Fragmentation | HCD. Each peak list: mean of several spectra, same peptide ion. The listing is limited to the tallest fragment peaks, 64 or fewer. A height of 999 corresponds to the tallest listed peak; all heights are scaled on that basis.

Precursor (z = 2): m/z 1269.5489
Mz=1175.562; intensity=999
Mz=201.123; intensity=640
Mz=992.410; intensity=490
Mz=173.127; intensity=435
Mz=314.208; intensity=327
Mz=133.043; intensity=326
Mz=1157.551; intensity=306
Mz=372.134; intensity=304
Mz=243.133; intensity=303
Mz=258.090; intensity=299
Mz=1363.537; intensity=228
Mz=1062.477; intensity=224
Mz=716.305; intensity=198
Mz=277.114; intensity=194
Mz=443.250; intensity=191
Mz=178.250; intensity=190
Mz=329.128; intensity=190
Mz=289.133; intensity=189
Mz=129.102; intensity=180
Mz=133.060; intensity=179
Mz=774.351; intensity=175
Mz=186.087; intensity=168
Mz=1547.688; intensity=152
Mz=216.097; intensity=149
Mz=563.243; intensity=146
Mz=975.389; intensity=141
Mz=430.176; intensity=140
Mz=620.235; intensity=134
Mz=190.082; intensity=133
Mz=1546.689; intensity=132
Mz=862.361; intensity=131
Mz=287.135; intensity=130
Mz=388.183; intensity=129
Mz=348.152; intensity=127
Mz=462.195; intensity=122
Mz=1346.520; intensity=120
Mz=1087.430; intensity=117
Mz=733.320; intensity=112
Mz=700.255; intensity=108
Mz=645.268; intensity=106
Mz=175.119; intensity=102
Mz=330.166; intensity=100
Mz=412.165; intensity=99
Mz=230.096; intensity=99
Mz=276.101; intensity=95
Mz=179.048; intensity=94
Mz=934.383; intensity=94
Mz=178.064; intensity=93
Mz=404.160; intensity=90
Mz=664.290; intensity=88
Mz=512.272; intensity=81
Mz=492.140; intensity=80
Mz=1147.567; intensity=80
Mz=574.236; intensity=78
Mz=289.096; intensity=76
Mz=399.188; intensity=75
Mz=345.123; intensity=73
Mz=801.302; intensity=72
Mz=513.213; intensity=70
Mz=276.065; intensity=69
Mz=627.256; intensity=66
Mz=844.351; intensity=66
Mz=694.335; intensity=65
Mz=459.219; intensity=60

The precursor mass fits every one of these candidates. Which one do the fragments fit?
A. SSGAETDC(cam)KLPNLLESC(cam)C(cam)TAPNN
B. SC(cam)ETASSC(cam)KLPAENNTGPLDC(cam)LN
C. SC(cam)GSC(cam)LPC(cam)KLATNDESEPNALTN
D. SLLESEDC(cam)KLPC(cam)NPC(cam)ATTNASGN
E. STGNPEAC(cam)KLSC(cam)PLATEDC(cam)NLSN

D

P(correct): 99%
Fragment annotation: 133.043 is imm C(cam), 133.060 is y1, 173.127 is a2, 186.087 is NA internal, 190.082 is y2, 201.123 is b2, 216.097 is TN internal, 230.096 is PC(cam)-CO internal, 243.133 is LE internal, 258.090 is PC(cam) internal, 276.065 is DC(cam) internal, 277.114 is y3, 287.135 is TNA internal, 289.133 is C(cam)K internal, 314.208 is b3, 329.128 is PC(cam)A internal, 330.166 is LES internal, 348.152 is y4, 372.134 is PC(cam)N internal, 388.183 is ATTN internal, 404.160 is DC(cam)K internal, 430.176 is PC(cam)AT internal, 443.250 is b4, 462.195 is y5, 492.140 is SEDC(cam) internal, 512.272 is b5-H2O, 563.243 is y6, 645.268 is PC(cam)ATTN internal, 664.290 is y7, 700.255 is PC(cam)NPC(cam)A internal, 774.351 is b7, 934.383 is b8, 975.389 is y10-NH3, 992.410 is y10, 1062.477 is b9, 1147.567 is a10, 1157.551 is b10-H2O, 1175.562 is b10, 1346.520 is y13-NH3, 1363.537 is y13, 1546.689 is b13, 1547.688 is b13 13C